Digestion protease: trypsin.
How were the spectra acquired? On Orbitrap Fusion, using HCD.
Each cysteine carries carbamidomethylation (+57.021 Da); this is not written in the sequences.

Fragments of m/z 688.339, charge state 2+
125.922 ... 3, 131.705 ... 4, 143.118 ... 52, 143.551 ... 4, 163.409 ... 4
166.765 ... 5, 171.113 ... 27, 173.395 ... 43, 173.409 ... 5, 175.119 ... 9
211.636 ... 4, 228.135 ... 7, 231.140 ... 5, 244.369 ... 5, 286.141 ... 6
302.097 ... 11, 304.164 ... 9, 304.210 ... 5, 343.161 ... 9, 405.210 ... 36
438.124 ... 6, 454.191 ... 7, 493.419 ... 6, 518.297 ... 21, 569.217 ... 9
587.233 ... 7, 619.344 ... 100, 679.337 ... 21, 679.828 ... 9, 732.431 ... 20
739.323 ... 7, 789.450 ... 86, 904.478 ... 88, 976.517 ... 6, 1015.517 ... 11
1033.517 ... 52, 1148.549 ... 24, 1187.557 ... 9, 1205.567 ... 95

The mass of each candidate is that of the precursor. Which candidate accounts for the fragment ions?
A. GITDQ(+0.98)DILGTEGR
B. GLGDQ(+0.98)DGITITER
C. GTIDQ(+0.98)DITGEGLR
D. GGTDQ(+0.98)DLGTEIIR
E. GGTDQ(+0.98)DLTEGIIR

Option B. For the b and y ions, the match counts are 3 for A, 15 for B, 1 for C, 1 for D and 1 for E.

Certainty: confident
Assignments:
175.119 y1+
304.164 y2+
405.210 y3+
518.297 y4+
619.344 y5+
732.431 y6+
789.450 y7+
904.478 y8+
1033.517 y9+
1148.549 y10+
1205.567 y11+
171.113 b2+
228.135 b3+
343.161 b4+
587.233 b6+
1015.517 y9-H2O+
1187.557 y11-H2O+
454.191 b5-H2O+
569.217 b6-H2O+
739.323 b8-H2O+
143.118 a2+
679.337 prec-H2O++
679.828 prec-NH3++
286.141 internal LGD
302.097 internal GDQ(+0.98)